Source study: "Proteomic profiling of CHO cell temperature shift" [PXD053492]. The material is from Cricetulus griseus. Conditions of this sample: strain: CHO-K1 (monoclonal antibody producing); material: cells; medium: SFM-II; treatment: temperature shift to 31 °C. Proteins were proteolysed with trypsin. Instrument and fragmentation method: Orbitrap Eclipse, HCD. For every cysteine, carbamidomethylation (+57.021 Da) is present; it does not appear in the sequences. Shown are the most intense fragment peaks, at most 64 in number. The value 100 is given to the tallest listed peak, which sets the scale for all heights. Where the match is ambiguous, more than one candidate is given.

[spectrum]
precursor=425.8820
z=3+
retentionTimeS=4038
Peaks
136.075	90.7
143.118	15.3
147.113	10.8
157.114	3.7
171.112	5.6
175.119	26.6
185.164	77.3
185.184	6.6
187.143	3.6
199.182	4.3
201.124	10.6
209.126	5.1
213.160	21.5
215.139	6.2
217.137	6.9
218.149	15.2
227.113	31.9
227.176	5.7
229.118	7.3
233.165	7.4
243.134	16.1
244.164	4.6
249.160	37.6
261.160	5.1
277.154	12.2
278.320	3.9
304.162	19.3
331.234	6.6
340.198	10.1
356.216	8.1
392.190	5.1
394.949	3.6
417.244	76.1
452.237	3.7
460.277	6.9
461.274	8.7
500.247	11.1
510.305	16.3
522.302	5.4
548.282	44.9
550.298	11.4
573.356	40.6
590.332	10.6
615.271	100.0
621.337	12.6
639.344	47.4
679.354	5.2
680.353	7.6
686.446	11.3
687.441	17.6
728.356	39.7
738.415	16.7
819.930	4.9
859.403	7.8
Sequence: DRVEDLMLER
Match confidence: almost certain
Theoretical neutral mass: 1274.6289 Da; Precursor error: -3.7 ppm; Cleavages seen: 6 of 9; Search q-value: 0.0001; Residues whose order the peaks leave open: D1-E4
Identified fragments:
ion	m/z
y1	175.12
y3^2	209.13
y2	304.16
y3	417.24
b4	500.25
y4	548.28
b5	615.27
b6	728.36
b7	859.40